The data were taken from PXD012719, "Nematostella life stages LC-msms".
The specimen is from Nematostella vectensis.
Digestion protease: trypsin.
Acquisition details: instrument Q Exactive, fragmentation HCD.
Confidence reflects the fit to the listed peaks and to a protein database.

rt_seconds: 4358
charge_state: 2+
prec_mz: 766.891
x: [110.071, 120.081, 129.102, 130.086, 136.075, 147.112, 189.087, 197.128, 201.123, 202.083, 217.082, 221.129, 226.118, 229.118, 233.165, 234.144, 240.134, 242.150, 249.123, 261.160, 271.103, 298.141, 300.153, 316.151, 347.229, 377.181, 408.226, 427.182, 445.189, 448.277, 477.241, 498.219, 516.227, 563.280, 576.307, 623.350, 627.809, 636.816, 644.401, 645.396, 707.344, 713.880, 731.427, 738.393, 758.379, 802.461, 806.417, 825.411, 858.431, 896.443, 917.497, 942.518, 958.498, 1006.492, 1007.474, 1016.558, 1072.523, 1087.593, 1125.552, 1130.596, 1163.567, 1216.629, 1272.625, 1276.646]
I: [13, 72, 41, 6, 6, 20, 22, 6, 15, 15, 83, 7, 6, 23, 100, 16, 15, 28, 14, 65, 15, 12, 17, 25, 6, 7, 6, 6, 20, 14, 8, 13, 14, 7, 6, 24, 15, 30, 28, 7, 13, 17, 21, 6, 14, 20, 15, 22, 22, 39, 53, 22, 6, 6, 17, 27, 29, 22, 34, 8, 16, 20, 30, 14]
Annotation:
- 147.112: y(1) +K
- 623.350: y(5)
- 825.411: y(7) +SD
- 896.443: y(8) +A
- 1125.552: y(10) +TQ
- 563.280: y(10)^2
- 1272.625: y(11) +F
- 636.816: y(11)^2
- 261.160: b(2) +FI
- 408.226: b(3) +F
- 129.102: y(1)-H2O
- 130.086: y(1)-NH3
- 1006.492: y(9)-H2O
- 1007.474: y(9)-NH3
- 627.809: y(11)-H2O^2
- 233.165: a(2)
- 758.379: prec-NH3^2
- 377.181: internal FTQ
- 477.241: internal SFNK
- 120.081: immonium F
Top candidate: FIFTQASDSFNKK
Match confidence: confident
Alternatives: none
Modifications: none
Chemical formula: C71H105N17O21
Calculated mass: 1531.7671 Da
Explained intensity: 42%
Protein match: Cytosol aminopeptidase (NEMVEDRAFT_v1g247890, A7SX56)
Species: Nematostella vectensis
Neutral mass: 1531.767 Da